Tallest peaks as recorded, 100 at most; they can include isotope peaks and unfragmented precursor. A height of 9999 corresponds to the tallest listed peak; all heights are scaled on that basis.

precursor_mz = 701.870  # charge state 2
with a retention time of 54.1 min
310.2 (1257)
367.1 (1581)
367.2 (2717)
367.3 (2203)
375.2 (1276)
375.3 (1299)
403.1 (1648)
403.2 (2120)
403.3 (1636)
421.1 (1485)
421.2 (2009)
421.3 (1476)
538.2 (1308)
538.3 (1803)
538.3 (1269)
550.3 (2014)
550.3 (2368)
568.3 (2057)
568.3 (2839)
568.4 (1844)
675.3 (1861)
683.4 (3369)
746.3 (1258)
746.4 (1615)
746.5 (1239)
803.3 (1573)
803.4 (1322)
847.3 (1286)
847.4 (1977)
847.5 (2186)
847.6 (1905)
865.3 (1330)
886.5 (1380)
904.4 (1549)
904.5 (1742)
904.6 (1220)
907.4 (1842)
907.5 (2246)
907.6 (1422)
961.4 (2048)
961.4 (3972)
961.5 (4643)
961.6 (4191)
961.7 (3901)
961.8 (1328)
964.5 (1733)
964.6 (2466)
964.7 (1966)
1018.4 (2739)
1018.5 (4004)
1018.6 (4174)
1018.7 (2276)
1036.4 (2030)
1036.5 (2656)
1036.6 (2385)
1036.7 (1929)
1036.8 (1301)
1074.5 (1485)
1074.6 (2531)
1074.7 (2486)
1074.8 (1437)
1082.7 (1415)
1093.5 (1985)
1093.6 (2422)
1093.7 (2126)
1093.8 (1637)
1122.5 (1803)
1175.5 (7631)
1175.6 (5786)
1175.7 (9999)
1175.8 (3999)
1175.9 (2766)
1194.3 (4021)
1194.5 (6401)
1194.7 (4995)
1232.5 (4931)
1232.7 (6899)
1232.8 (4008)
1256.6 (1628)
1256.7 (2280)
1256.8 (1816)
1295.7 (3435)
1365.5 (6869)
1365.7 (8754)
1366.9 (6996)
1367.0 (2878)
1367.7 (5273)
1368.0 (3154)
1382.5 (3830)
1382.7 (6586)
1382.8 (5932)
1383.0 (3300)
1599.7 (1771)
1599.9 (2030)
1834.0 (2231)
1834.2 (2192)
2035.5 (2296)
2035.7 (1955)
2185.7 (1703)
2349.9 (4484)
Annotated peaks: {"310.2": "y2 +YK", "675.3": "y5 +HVE", "746.4": "y6 +A", "847.5": "y7 +T", "961.5": "y8 +N", "1074.6": "y9 +I", "1175.7": "y10 +T", "865.3": "b8", "964.6": "b9 +V", "1093.6": "b10 +E", "1256.7": "b11 +Y", "421.2": "y3-H2O", "538.3": "y4 or b5-H2O"}
Possible peptides:
- [+57.0215]-GITINTAHVEYK [speculative, 30%]
Precursor neutral mass: 1401.725 Da

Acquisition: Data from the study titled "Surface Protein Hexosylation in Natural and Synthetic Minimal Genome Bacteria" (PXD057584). The study covers Mycoplasmoides genitalium G37 and Mycoplasma mycoides subsp. capri str. GM12. Sample details: strain: JCVI-Syn3A; material: membrane-enriched cell fraction; genotype: synthetic minimal genome; medium: SP4 medium with 3 mg/mL maltose; time: stationary phase; extract: trypsin/Lys-C digest, C18 cleanup. The digestion used trypsin. The mass spectrometer used for acquisition was LTQ Orbitrap Velos Pro. Fragment m/z values are accurate only to about 0.5.